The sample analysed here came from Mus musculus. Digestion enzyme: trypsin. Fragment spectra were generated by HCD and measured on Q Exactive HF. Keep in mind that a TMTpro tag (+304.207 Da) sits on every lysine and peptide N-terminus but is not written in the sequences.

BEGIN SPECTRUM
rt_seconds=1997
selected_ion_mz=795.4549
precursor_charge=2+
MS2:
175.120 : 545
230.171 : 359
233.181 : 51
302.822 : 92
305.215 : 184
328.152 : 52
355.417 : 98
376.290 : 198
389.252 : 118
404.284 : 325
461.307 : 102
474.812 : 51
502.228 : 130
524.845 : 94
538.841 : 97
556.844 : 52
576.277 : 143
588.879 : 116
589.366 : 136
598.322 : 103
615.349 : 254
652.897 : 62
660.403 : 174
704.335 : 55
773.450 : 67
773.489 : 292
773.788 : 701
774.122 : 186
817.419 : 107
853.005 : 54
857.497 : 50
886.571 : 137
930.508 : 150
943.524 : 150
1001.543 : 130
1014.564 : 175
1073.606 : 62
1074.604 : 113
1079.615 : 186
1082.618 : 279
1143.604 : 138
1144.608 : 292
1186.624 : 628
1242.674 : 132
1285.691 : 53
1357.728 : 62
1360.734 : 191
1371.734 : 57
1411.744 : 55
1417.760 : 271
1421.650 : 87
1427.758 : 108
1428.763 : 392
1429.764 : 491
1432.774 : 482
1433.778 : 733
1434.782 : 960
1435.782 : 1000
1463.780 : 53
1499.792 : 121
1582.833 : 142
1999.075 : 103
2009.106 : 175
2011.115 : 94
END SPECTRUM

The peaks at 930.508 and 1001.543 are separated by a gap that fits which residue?
gap=71.035; residue=alanine (A); residue mass=71.037

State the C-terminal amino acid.
That is arginine (R).

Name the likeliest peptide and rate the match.
VGQALLQGNTER, 0.99

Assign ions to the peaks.
ion	m/z
y11	1186.624
y1	175.120
b1	404.284
b5	773.489
a1	376.290
whole tag	305.215
b4	660.403
y8	930.508
y5	576.277
b6	886.571
b3	589.366
y4-NH3	502.228
y9	1001.543
y7	817.419
b2	461.307
y6	704.335